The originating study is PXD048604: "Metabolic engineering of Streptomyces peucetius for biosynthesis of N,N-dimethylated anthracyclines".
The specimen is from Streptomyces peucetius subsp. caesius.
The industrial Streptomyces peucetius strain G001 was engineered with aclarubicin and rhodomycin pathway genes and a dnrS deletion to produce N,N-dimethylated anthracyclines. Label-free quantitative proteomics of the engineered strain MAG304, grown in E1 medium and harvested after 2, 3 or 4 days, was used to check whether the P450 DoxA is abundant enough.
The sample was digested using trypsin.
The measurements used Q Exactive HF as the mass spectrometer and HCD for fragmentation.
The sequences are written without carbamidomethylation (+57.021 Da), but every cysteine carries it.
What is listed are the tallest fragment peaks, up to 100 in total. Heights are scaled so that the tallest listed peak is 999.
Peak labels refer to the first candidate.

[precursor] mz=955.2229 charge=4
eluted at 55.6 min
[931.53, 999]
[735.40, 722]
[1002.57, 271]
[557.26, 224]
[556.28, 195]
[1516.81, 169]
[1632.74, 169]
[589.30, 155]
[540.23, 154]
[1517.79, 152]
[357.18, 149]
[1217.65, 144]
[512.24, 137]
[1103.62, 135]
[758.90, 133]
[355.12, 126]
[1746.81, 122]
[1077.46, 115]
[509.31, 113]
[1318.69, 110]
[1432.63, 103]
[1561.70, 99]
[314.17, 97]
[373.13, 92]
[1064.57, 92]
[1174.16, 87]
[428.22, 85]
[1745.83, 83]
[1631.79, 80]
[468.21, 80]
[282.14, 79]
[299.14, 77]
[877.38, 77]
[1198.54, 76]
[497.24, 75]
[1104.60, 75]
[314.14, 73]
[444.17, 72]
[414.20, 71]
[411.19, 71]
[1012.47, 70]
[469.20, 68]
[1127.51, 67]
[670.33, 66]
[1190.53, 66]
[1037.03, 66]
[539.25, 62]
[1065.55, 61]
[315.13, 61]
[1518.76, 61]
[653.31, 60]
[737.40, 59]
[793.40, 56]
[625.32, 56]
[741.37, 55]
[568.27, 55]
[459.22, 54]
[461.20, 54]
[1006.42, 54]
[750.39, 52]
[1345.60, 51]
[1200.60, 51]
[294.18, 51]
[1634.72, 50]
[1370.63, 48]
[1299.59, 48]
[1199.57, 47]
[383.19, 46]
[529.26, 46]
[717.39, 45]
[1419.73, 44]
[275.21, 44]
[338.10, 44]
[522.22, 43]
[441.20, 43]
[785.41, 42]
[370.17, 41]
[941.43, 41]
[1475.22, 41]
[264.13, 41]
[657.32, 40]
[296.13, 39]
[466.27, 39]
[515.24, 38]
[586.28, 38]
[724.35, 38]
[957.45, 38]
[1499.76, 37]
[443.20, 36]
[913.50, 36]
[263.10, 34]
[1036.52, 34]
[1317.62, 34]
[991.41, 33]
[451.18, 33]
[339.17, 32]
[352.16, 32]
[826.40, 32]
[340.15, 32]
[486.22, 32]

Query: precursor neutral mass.
Result 3816.862 Da; calc: (m/z − 1.00728) × 4.

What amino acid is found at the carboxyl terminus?
That is lysine (K).

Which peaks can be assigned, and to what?
931.53 → y8+
735.40 → y6+
1002.57 → y9+
557.26 → b5+
556.28 → internal PPVFD
1516.81 → y14+
1632.74 → b15+
589.30 → internal PESFK
540.23 → b5-NH3+
357.18 → internal NEL
1217.65 → y11+
1103.62 → y10+
758.90 → y14++
355.12 → internal ENE-H2O
1746.81 → b16+
509.31 → y4+
1318.69 → y12+
314.17 → b3+
373.13 → internal ENE
428.22 → b4+
314.14 → internal DPT
444.17 → internal AENE
414.20 → internal PTTN
411.19 → b4-NH3+
670.33 → b6+
1037.03 → y19++ iso1
539.25 → b5-H2O+
315.13 → internal AEN
653.31 → b6-NH3+
741.37 → b7+
459.22 → internal PVFD
461.20 → internal FDPT
750.39 → y14-NH3++
294.18 → internal PPV
529.26 → a5+
717.39 → y6-H2O+
1419.73 → y13+
275.21 → y2+
657.32 → internal PVFDPT
296.13 → internal DPT-H2O
466.27 → y8++
586.28 → internal PTTNTA
724.35 → b7-NH3+
957.45 → b9+
1499.76 → y14-NH3+
913.50 → y8-H2O+
263.10 → internal FD
1036.52 → y19++
339.17 → internal NEL-H2O
486.22 → internal ENEL

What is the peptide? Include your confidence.
LAENELAESFADADRNPPVFDPTTNTAPVPESFKK - secure

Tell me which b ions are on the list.
b3, b4, b5, b6, b7, b9, b15 and b16.

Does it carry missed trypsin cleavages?
Cleavage did not occur after R15 and K34; the total is 2.

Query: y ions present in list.
y2, y4, y6, y8, y9, y10, y11, y12, y13, y14 and y19.

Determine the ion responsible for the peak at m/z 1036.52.
m/z 1036.52, ion y19++, the last 19 residues (PPVFDPTTNTAPVPESFKK), charge 2+.